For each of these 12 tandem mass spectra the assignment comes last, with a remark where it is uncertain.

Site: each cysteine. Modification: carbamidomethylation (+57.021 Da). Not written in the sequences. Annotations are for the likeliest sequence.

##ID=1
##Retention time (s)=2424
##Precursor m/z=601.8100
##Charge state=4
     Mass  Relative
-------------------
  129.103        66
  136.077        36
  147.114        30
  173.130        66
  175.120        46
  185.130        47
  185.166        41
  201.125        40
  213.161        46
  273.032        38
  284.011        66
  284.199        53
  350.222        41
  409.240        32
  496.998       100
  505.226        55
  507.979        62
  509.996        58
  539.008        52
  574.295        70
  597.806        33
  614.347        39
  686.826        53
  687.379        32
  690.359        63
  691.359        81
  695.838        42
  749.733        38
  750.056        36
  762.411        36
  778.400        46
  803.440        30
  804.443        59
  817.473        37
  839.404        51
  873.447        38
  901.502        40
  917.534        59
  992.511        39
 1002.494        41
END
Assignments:
* 147.114 = y1+ +K
* 505.226 = y5+
* 695.838 = y12++
* 839.404 = y15++ +SSI
* 778.400 = y20+++
* 614.347 = b5+
* 901.502 = b8+ +ISS
* 129.103 = y1-H2O+
* 686.826 = y12-H2O++
Putative IDs: {"ASWRIISSIEQKEENKGGEDK": "90%"}

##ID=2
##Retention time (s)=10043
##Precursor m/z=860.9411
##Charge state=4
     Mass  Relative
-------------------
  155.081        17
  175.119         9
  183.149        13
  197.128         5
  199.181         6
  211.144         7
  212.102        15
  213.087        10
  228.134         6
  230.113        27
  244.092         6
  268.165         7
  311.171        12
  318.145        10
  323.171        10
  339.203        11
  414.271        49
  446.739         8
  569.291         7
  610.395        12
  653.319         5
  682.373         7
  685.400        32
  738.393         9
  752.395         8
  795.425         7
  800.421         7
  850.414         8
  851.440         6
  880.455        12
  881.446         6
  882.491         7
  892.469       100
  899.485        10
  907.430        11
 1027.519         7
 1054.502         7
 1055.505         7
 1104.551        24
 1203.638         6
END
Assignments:
* 175.119 = y1+ +R
* 738.393 = y6+
* 795.425 = y7+ +G
* 892.469 = y8+ +P
* 446.739 = y8++
* 1104.551 = y10+ +PD
* 880.455 = b9+
* 1027.519 = b10+ +F
* 228.134 = int AGV
* 311.171 = int PNV
* 318.145 = int PGY
* 339.203 = int PIQ
Putative IDs: {"ALQDPNVAAFMVEPIQGEAGVVVPDPGYLMGVR selected as M+1": "90%"}
Looks chimeric with: PGTALELLEAQAATGFIVDPVSNLR (3+, m/z 861.47): b2+ 155.081, b6+ 569.291, b7+ 682.373, y6+ 685.400, y7+ 800.421

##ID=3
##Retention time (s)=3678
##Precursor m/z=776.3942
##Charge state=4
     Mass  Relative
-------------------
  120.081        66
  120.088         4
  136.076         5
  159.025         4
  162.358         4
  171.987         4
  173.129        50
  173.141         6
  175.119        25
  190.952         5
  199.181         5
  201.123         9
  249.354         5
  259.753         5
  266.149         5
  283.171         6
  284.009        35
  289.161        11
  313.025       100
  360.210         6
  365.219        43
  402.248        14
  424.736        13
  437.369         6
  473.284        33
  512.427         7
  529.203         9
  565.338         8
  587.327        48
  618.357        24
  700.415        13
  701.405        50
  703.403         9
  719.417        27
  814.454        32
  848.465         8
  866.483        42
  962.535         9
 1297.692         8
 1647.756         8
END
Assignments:
* 175.119 = y1+ +R
* 289.161 = y2+ +N
* 402.248 = y3+ +I
* 473.284 = y4+ +A
* 587.327 = y5+ +N
* 700.415 = y6+ +L
* 814.454 = y7+ +N
* 201.123 = b2+ +TV
* 565.338 = b6+
* 719.417 = b8+ +PG
* 701.405 = b8-H2O+
* 173.129 = a2+
* 266.149 = int PPA
* 365.219 = int VPPA
* 120.081 = Imm-F
Putative IDs: {"TVPPAVPGVTFLSGGQSEEEASFNLNAINR selected as M+1": "90%"}

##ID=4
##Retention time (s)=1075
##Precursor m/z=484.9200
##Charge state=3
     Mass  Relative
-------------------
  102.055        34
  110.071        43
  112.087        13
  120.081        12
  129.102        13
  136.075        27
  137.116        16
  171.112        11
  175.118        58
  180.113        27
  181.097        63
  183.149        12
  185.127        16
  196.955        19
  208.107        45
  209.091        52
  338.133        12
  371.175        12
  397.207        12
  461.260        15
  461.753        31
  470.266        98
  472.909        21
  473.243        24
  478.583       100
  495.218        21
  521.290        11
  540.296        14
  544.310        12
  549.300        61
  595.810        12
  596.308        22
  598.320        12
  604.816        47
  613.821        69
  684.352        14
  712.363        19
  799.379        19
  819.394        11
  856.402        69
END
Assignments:
* 175.118 = y1+ +R
* 470.266 = y7++
* 549.300 = y9++ +GT
* 613.821 = y10++ +E
* 461.260 = y3-NH3+
* 598.320 = y4-NH3+
* 712.363 = y5-NH3+
* 461.753 = y7-NH3++
* 540.296 = y9-H2O++
* 604.816 = y10-H2O++
* 208.107 = b2-H2O+
* 209.091 = b2-NH3+
* 338.133 = b3-NH3+
* 495.218 = b5-H2O+
* 819.394 = b8-H2O+
* 478.583 = prec-H2O+++
* 102.055 = Imm-E
* 110.071 = Imm-H
* 112.087 = Imm-R-NH3
* 120.081 = Imm-F
Putative IDs: {"QPEGTPLNHFRR selected as M+1": "90%"}

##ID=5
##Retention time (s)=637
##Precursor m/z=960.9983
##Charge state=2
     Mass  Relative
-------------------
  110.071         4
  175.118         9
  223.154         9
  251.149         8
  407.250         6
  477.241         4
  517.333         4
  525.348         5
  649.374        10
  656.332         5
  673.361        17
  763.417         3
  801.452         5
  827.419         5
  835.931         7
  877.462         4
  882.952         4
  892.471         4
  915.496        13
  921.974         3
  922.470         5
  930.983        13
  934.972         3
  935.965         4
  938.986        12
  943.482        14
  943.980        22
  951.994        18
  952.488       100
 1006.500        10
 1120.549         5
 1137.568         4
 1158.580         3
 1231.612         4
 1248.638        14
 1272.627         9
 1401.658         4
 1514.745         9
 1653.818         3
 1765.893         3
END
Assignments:
* 175.118 = y1+ +R
* 477.241 = y4+ +TNS
* 673.361 = y6+ +PV
* 801.452 = y7+ +K
* 915.496 = y8+ +N
* 1158.580 = y10+ +NE
* 1272.627 = y11+ +N
* 1401.658 = y12+ +E
* 1514.745 = y13+ +L
* 835.931 = y14++ +R
* 892.471 = y15++ +I
* 251.149 = b2+ +HI
* 407.250 = b3+ +R
* 649.374 = b5+ +LE
* 763.417 = b6+ +N
* 877.462 = b7+ +N
* 1006.500 = b8+ +E
* 1120.549 = b9+ +N
* 1248.638 = b10+ +K
* 656.332 = y6-NH3+
* 1653.818 = y14-NH3+
* 827.419 = y14-NH3++
* 1231.612 = b10-NH3+
* 223.154 = a2+
* 951.994 = prec-H2O++
* 952.488 = prec-NH3++
* 110.071 = Imm-H
Putative IDs: {"HIRLENNENKPVTNSR": "99%"}

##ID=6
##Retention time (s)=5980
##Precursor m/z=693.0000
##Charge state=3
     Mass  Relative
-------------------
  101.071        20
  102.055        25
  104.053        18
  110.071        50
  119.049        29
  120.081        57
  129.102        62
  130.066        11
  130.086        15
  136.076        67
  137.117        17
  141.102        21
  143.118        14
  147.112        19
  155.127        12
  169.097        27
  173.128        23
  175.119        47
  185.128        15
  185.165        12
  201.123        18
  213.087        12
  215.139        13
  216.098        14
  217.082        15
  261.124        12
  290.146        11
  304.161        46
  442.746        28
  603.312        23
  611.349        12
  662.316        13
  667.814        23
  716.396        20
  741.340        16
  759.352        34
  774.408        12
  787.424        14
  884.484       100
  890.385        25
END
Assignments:
* 175.119 = y1+ +R
* 304.161 = y2+ +E
* 603.312 = y5+ +ALD
* 716.396 = y6+ +L
* 787.424 = y7+ +A
* 884.484 = y8+ +P
* 442.746 = y8++
* 759.352 = b7+
* 890.385 = b8+ +M
* 741.340 = b7-H2O+
* 101.071 = Imm-Q
* 102.055 = Imm-E
* 104.053 = Imm-M
Putative IDs: {"KTDDVEAMSSQPALALDER selected as M+1": "85%", "another sequence or form": "15%"}

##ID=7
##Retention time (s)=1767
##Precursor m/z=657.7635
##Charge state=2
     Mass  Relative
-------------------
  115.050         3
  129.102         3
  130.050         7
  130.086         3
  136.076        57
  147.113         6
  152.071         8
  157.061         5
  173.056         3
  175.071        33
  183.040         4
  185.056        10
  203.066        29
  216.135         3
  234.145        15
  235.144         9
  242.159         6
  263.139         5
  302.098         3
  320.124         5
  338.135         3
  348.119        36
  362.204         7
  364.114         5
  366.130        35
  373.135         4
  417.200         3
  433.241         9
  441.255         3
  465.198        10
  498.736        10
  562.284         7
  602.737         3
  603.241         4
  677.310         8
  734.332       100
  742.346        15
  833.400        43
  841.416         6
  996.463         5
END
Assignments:
* 147.113 = y1+ +K
* 234.145 = y2+ +S
* 362.204 = y3+ +Q
* 433.241 = y4+ +A
* 562.284 = y5+ +E
* 677.310 = y6+ +D
* 734.332 = y7+ +G
* 833.400 = y8+ +V
* 417.200 = y8++
* 996.463 = y9+ +Y
* 498.736 = y9++
* 129.102 = y1-H2O+
* 130.086 = y1-NH3+
* 216.135 = y2-H2O+
* 173.056 = int GD
* 235.144 = int YV-CO
* 263.139 = int YV
* 302.098 = int GDE
* 373.135 = int GDEA
* 136.076 = Imm-Y
Putative IDs: {"(carb)-DCYVGDEAQSK": "90%"}

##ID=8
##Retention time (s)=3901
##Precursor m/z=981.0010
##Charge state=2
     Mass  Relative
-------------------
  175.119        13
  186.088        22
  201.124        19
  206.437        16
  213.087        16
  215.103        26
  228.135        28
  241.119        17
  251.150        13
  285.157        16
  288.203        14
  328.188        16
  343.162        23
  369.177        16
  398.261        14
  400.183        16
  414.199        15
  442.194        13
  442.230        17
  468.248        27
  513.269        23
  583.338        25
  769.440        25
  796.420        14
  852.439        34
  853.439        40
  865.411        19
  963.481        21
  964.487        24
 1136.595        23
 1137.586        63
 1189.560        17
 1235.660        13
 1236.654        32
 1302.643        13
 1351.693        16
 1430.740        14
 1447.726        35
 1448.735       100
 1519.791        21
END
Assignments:
* 583.338 = y4+
* 852.439 = y7+ +GPD
* 1136.595 = y10+ +GVQ
* 1235.660 = y11+ +V
* 1447.726 = y13+ +PD
* 215.103 = b2+ +VD
* 328.188 = b3+ +I
* 442.230 = b4+ +N
* 513.269 = b5+ +A
* 963.481 = b10-NH3+
* 285.157 = int GVQ
* 343.162 = int DIN
* 369.177 = int PDVG
* 414.199 = int DINA
* 468.248 = int PDVGV
* 853.439 = y7+ isotope
* 964.487 = b10-NH3+ isotope
* 1236.654 = y11+ isotope
* 1448.735 = y13+ isotope
Putative IDs: {"VDINAPDVGVQGPDWHLK selected as M+1": "90%"}

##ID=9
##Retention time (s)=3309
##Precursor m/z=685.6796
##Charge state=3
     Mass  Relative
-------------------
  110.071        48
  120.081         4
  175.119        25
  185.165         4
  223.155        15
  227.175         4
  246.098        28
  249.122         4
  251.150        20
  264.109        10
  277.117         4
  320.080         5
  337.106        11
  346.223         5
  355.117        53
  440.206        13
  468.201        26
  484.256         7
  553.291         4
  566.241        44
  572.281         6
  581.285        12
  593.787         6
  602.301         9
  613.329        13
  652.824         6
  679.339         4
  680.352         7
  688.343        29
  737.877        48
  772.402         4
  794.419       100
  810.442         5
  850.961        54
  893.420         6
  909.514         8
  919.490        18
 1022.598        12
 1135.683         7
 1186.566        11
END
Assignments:
* 175.119 = y1+ +R
* 566.241 = y4+ +MME
* 893.420 = y7+ +LVD
* 602.301 = y10++ +PGR
* 652.824 = y11++ +T
* 688.343 = y12++ +A
* 737.877 = y13++ +V
* 794.419 = y14++ +L
* 850.961 = y15++ +L
* 919.490 = y16++ +H
* 613.329 = y16+++
* 355.117 = b3+ +GCH
* 468.201 = b4+ +L
* 581.285 = b5+ +L
* 680.352 = b6+ +V
* 1186.566 = y10-NH3+
* 593.787 = y10-NH3++
* 679.339 = y12-H2O++
* 337.106 = b3-H2O+
* 440.206 = a4+
* 553.291 = a5+
* 223.155 = int HL-CO
* 227.175 = int LL
* 251.150 = int HL
* 110.071 = Imm-H
Putative IDs: {"GCHLLVATPGRLVDMMER": "99%"}

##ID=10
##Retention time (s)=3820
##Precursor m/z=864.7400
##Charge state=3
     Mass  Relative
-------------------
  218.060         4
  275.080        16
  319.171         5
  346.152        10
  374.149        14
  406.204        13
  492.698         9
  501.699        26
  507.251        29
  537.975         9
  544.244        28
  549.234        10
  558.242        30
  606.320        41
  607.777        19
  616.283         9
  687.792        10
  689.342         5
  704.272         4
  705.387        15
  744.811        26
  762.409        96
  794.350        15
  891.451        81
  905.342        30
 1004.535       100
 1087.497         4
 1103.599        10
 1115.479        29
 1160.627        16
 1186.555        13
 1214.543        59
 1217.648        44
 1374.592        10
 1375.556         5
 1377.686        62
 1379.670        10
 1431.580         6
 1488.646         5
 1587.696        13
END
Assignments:
* 319.171 = y3+ +GSR
* 406.204 = y4+ +S
* 507.251 = y5+ +T
* 606.320 = y6+ +V
* 705.387 = y7+ +V
* 762.409 = y8+ +G
* 891.451 = y9+ +E
* 1004.535 = y10+ +L
* 1103.599 = y11+ +V
* 1160.627 = y12+ +G
* 1217.648 = y13+ +G
* 1377.686 = y14+ +C
* 689.342 = y14++
* 1375.556 = b13+
* 218.060 = int CG
* 275.080 = int CGG
* 346.152 = int CKG
* 374.149 = int VCGG
Putative IDs: {"(ac)-DSCKGDSGGPLVCGGVLEGVVTSGSR": "90%"}

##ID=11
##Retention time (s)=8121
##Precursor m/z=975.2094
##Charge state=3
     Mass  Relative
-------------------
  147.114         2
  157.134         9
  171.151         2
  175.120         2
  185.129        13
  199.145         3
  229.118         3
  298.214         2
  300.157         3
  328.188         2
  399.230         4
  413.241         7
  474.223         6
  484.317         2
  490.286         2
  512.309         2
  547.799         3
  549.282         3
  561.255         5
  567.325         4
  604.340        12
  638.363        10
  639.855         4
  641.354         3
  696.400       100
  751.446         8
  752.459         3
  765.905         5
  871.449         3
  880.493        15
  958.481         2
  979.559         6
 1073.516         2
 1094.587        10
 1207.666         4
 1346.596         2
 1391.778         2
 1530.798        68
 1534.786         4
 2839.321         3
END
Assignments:
* 147.114 = y1+ +K
* 567.325 = y4+ +TYR
* 638.363 = y5+ +A
* 751.446 = y6+ +I
* 880.493 = y7+ +E
* 979.559 = y8+ +V
* 490.286 = y8++
* 1094.587 = y9+ +D
* 547.799 = y9++
* 1207.666 = y10+ +L
* 604.340 = y10++
* 639.855 = y11++ +A
* 1391.778 = y12+ +L
* 696.400 = y12++
* 157.134 = int LA-CO
* 185.129 = int LA
* 229.118 = int LD
* 298.214 = int LAL
* 300.157 = int ALD
* 328.188 = int LDV
* 413.241 = int LALD
Putative IDs: {"(carb)-LLKEYQELMNVKLALDVEIATYRK": "80%", "LLKEYQELMNVK(carb)LALDVEIATYRK": "5%"}
The doubt is over which residue is modified.

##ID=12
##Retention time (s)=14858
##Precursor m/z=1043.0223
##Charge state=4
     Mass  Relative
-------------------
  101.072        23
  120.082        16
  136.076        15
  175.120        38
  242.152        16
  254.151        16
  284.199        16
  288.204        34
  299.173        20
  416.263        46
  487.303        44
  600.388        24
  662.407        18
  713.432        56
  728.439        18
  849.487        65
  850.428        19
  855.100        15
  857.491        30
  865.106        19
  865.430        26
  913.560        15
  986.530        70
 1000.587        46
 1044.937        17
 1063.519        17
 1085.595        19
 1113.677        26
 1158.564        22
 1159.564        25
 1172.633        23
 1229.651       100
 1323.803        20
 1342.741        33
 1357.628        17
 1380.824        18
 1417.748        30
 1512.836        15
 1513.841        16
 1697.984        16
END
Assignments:
* 175.120 = y1+ +R
* 288.204 = y2+ +L
* 416.263 = y3+ +Q
* 487.303 = y4+ +A
* 600.388 = y5+ +L
* 728.439 = y6+ +Q
* 857.491 = y7+ +E
* 986.530 = y8+ +E
* 1085.595 = y9+ +V
* 1172.633 = y10+ +S
* 1229.651 = y11+ +G
* 1342.741 = y12+ +I
* 254.151 = b3-H2O+
* 242.152 = int QL
* 101.072 = Imm-Q
* 136.076 = Imm-Y
Putative IDs: {"ASLENSLEETKGRYCM(ox)QLAQIQEMIGSVEEQLAQLR": "55%", "ASLENSLEETKGRYCMQLAQIQEM(ox)IGSVEEQLAQLR": "30%"}
The doubt is over which residue is modified.

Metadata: The sample material stems from Homo sapiens. Digestion was done with trypsin. Fragmentation was done with HCD.